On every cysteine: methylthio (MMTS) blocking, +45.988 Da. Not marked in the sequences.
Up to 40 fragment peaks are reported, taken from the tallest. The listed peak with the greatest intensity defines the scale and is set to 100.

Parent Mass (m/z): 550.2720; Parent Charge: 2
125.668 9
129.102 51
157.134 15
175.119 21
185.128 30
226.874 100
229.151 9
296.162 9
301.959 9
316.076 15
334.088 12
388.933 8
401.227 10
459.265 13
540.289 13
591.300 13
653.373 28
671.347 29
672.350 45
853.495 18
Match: CPSIILHDR, firm, 99%
Chemical formula: C46H78N14O13S2
Error: -1.8 ppm
Bond coverage: 5 of 8
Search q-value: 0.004
Protein: Prenylcysteine oxidase 1 (PCYOX1, Q9UHG3)
Measured neutral mass: 1098.529 Da
Peak labels: 175.119: y1 | 316.076: b3-H2O | 334.088: b3 | 540.289: y4 | 653.373: y5 | 853.495: y7

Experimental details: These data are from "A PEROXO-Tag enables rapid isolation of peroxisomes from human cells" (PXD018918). organism=Homo sapiens. Experimental condition: strain: HEK293T; material: whole-cell lysate; extract: none (whole-cell digest); pool: Control-PEROXO and HA-PEROXO cells combined, high pH fractionated. Proteolytic enzyme: trypsin. Mass spectrometer used: Q Exactive HF-X.